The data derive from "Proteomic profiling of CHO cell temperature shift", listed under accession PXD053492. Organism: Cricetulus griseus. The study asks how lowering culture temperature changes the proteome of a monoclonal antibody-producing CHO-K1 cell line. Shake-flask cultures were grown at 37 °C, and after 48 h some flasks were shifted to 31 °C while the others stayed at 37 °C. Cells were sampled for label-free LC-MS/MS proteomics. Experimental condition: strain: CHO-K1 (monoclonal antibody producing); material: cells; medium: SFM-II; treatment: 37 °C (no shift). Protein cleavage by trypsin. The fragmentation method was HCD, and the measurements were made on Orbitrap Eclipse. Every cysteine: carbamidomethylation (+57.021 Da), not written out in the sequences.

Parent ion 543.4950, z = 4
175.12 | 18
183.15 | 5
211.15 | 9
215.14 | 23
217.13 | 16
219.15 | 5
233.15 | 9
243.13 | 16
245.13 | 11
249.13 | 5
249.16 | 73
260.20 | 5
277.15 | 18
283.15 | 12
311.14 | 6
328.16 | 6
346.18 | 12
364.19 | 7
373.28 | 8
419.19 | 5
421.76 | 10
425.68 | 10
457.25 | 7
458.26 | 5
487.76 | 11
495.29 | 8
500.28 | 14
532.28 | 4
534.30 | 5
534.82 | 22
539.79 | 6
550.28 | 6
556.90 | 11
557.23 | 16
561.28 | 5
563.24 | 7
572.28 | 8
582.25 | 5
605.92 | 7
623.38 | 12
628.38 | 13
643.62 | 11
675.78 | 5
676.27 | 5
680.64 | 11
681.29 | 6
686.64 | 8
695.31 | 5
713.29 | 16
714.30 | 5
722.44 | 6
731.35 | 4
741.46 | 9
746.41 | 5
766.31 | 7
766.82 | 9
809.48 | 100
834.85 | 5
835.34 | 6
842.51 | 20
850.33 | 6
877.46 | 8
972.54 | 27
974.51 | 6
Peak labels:
175.12  y1
215.14  a2
243.13  b2
425.68  y6^2
556.90  y13^3
561.28  internal LFHY
563.24  y9^2
582.25  y4
605.92  y14^3
643.62  y15^3
675.78  y11-18^2
676.27  y11-17^2
686.64  y16^3
713.29  y5
834.85  y13^2
Candidate: IELFHYQDGAFHMEYDR - high, 99%
Mods: none
Chemical formula: C99H135N25O29S
Precursor mass error: -3.2 ppm
Explained intensity: 20%
Bond coverage: 9 of 16
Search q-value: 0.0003
Taxon: Cricetulus griseus
Precursor neutral mass: 2169.951 Da
Probably mixed in: LYSVSYLLK/2 at m/z 543.31, with y2 260.20, b2 277.15, b3 364.19, y3 373.28, b5 550.28, y5 623.38, y6 722.44, y7 809.48, y8 972.54